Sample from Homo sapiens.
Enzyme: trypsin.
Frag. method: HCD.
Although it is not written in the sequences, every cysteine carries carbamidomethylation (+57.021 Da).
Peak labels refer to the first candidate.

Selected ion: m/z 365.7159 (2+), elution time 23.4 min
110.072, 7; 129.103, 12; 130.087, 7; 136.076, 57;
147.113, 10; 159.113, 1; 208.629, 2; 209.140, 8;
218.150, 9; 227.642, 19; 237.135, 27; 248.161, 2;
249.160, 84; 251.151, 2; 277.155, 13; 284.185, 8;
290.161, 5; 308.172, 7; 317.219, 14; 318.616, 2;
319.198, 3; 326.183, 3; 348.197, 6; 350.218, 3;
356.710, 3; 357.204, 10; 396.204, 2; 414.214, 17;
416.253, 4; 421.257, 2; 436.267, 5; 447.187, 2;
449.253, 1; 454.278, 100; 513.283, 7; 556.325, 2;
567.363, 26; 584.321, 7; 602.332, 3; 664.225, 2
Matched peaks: 147.113 -> y1, 218.150 -> y2, 317.219 -> y3, 454.278 -> y4, 227.642 -> y4++, 567.363 -> y5, 284.185 -> y5++, 277.155 -> b2, 414.214 -> b3, 513.283 -> b4, 584.321 -> b5, 129.103 -> y1-H2O, 130.087 -> y1-NH3, 436.267 -> y4-H2O, 396.204 -> b3-H2O, 249.160 -> a2, 556.325 -> a5, 356.710 -> precursor-H2O++, 357.204 -> precursor-NH3++, 209.140 -> int(HV-CO), 237.135 -> int(HV), 251.151 -> int(IH), 308.172 -> int(HVA), 350.218 -> int(IHV), 421.257 -> int(IHVA), 110.072 -> Imm-H, 136.076 -> Imm-Y
Call: YIHVAK
Posterior probability: 98%
Alternative assignments: none in contention
Calculated mass: 729.4174 Da; Share of listed intensity explained: 93%; Protein: DNA replication licensing factor MCM3 (MCM3, P25205); Position in protein: 571-576; Order taken from the database: none